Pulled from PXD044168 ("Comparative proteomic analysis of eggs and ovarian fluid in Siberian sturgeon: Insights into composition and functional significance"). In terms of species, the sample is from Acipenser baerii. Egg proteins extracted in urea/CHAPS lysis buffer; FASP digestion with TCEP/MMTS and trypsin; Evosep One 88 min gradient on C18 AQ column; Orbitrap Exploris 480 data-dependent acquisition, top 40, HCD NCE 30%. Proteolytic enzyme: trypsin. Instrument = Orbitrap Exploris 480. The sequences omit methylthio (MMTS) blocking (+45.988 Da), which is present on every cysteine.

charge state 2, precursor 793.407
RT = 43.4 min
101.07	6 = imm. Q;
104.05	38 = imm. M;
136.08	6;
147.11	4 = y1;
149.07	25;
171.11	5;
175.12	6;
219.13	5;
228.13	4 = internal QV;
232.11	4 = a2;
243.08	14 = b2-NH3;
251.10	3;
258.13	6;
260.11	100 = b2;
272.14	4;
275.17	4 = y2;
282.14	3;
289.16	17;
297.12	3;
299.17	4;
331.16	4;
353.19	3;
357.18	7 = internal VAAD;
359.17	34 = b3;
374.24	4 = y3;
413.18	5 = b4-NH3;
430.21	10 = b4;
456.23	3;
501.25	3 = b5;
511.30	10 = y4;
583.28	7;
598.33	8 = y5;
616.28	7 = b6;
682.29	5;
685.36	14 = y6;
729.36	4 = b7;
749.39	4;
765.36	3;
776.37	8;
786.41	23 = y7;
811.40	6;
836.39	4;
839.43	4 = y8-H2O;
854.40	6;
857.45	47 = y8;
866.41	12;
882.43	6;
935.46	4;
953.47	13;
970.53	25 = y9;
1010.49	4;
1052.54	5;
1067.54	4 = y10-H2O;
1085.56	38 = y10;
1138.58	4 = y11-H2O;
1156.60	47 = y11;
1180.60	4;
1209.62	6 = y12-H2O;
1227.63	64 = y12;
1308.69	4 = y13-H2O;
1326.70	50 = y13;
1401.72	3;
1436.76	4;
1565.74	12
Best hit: MQVAADIATSSHVQK (0.99)
Molecular formula: C66H112N20O23S
Backbone bonds with an ion: 13 of 14
Protein: Guanylate cyclase (EOD39_8564, A0A662YZ26)
Specificity: one end was not made by the enzyme
Order not fixed by the main ion series: M1-Q2